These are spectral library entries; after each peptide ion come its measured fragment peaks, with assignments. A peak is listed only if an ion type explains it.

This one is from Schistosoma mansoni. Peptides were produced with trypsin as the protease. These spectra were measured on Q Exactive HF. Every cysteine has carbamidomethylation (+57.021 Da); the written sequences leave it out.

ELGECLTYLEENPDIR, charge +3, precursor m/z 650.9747
136.073	438	immonium Y
175.119	283	y1
215.138	224	a2
225.123	49	b2-H2O
243.133	71	b2
288.202	999	y2
347.102	105	int. GEC
357.158	98	int. CLT-H2O
375.168	76	int. CLT
500.283	342	y4
614.322	237	y5
743.364	372	y6
872.409	550	y7
985.496	229	y8
Reliability: 0.99